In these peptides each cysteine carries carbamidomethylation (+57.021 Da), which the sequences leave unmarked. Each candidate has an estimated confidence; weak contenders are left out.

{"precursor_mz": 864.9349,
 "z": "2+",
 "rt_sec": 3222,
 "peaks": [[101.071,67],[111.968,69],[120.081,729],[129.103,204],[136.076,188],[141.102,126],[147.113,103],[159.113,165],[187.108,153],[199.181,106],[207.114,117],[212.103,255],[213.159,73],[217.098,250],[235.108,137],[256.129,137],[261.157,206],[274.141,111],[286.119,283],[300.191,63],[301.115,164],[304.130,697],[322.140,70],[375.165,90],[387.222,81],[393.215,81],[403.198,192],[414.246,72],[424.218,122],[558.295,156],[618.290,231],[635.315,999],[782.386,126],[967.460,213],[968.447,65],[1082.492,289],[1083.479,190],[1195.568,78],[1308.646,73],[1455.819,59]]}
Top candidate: FSSVLIDGQFPNYNK (confidence 0.99)
Precursor error: +1.9 ppm
Cleavages seen: 11 of 14
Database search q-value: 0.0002
Neutral mass: 1727.855 Da
Residues whose order the peaks leave open: F1-S2, G8-Q9, P11-N12
Matched peaks: 147.113 is y1 | 261.157 is y2 | 424.218 is y3 | 635.315 is y5 | 782.386 is y6 | 967.460 is y8 | 1082.492 is y9 | 1195.568 is y10 | 1308.646 is y11 | 235.108 is b2 | 322.140 is b3 | 129.103 is y1-H2O | 618.290 is y5-NH3 | 217.098 is b2-H2O | 304.130 is b3-H2O | 403.198 is b4-H2O | 207.114 is a2 | 159.113 is int(SV-CO) | 187.108 is int(SV) | 212.103 is int(PN) | 213.159 is int(VL) | 256.129 is int(SSV-H2O) | 274.141 is int(SSV) | 300.191 is int(SVL) | 301.115 is int(DGQ) | 375.165 is int(PNY) | 387.222 is int(SSVL) | 101.071 is immonium Q | 120.081 is immonium F | 136.076 is immonium Y

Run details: Recorded for this sample: organism: Treponema pedis; material: cell pellet. Proteolysis: trypsin. What were the spectra measured on? Q Exactive.